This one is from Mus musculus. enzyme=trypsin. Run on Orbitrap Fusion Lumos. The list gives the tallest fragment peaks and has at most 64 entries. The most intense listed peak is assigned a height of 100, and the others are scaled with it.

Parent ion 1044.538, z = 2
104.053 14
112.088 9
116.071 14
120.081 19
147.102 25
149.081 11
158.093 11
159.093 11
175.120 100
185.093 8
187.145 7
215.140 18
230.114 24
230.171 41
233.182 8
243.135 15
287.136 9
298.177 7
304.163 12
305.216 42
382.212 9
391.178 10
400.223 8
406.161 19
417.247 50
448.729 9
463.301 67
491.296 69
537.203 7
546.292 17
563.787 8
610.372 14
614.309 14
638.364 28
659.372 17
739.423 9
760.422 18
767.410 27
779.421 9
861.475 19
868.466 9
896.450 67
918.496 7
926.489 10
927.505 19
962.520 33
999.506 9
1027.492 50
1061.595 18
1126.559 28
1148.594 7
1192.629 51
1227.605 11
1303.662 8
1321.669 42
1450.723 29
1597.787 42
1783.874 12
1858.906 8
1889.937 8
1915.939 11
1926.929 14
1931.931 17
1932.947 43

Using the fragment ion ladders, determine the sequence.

The precursor at m/z 1044.538 with charge 2+ has a neutral mass of 2087.061 Da.

y ions: C-terminus first, starting mass water plus a proton (19.018):
y1 175.120: +156.102 = R
y2 304.163: +129.043 = E
y3 417.247: +113.084 = L/I
y4 546.292: +129.045 = E
y5 659.372: +113.080 = L/I
y6 760.422: +101.050 = T
y7 861.475: +101.053 = T
y8 962.520: +101.045 = T
y9 1061.595: +99.075 = V
y10 1192.629: +131.034 = M
y11 1321.669: +129.040 = E
y12 1450.723: +129.054 = E
y13 1597.787: +147.064 = F
Delta (MH+ - last y): 490.28 = W with the terminal +304.21

The b ladder begins at 1.007 (a proton) and is read from the N-terminus:
b1 491.296: +490.289 = W with the terminal +304.21
b2 638.364: +147.068 = F
b3 767.410: +129.046 = E
b4 896.450: +129.040 = E
b5 1027.492: +131.042 = M
b6 1126.559: +99.067 = V
b7 1227.605: +101.046 = T

The peptide that matches is [TMTpro]-WFEEMVTTTLELER, with a calculated mass of 2087.057 Da. Caveat: nothing in these steps tells L from I.

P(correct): 99%
Ions assigned:
m/z 175.120: y1
m/z 491.296: b1
m/z 896.450: b4
m/z 463.301: a1
m/z 1192.629: y10
m/z 1027.492: b5
m/z 417.247: y3
m/z 305.216: intact tag
m/z 1597.787: y13
m/z 1321.669: y11
m/z 962.520: y8
m/z 1450.723: y12
m/z 1126.559: b6
m/z 638.364: b2
m/z 767.410: b3
m/z 861.475: y7
m/z 120.081: F immonium
m/z 406.161: internal FEE
m/z 760.422: y6
m/z 215.140: internal TL
m/z 1061.595: y9
m/z 546.292: y4
m/z 659.372: y5
m/z 243.135: internal LE
m/z 610.372: a2
m/z 104.053: M immonium
m/z 304.163: y2
m/z 158.093: y1-NH3
m/z 1227.605: b7
m/z 159.093: W immonium
m/z 287.136: y2-NH3
m/z 112.088: R-NH3 immonium
m/z 400.223: y3-NH3
m/z 1303.662: y11-H2O
m/z 187.145: internal TL-CO
m/z 537.203: internal FEEM